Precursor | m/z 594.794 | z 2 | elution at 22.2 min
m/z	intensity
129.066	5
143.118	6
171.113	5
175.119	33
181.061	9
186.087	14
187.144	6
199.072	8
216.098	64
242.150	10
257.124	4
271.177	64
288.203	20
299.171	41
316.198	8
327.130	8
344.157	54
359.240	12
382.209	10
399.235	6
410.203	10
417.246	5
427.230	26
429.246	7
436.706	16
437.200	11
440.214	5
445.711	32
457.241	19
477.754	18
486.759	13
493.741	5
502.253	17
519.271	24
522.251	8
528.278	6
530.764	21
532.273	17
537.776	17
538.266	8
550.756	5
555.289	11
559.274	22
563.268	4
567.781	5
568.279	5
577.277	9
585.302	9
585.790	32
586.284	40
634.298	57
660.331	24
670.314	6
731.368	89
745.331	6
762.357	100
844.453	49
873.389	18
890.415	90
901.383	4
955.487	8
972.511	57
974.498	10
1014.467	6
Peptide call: AGGLQQDC[+57.0215]ALR 99%
Share of listed intensity explained: 59% | Order taken from the database: none
Peak assignments:
129.066	5	b2+
143.118	6	GL-CO internal
171.113	5	GL internal
175.119	33	y1+
181.061	9	n/a
186.087	14	b3+
187.144	6	n/a
199.072	8	n/a
216.098	64	n/a
242.150	10	LQ internal
257.124	4	QQ internal
271.177	64	y2-NH3+
288.203	20	y2+
299.171	41	b4+
316.198	8	n/a
327.130	8	n/a
344.157	54	n/a
359.240	12	y3+
382.209	10	n/a
399.235	6	a5+
410.203	10	b5-NH3+
417.246	5	n/a
427.230	26	b5+
429.246	7	n/a
436.706	16	y7-H2O++
437.200	11	y7-NH3++
440.214	5	n/a
445.711	32	y7++
457.241	19	n/a
477.754	18	n/a
486.759	13	n/a
493.741	5	y8-NH3++
502.253	17	y8++
519.271	24	y4+
522.251	8	y9-NH3++
528.278	6	n/a
530.764	21	y9++
532.273	17	n/a
537.776	17	n/a
538.266	8	b6-NH3+
550.756	5	n/a
555.289	11	b6+
559.274	22	y10++
563.268	4	n/a
567.781	5	n/a
568.279	5	n/a
577.277	9	n/a
585.302	9	n/a
585.790	32	parent-H2O++
586.284	40	parent-NH3++
634.298	57	y5+
660.331	24	n/a
670.314	6	b7+
731.368	89	n/a
745.331	6	y6-NH3+
762.357	100	y6+
844.453	49	n/a
873.389	18	y7-NH3+
890.415	90	y7+
901.383	4	b9+
955.487	8	n/a
972.511	57	n/a
974.498	10	n/a
1014.467	6	b10+

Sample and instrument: Experimental condition: run type: standard. Fragmented by HCD. The sample consists of synthetic peptides.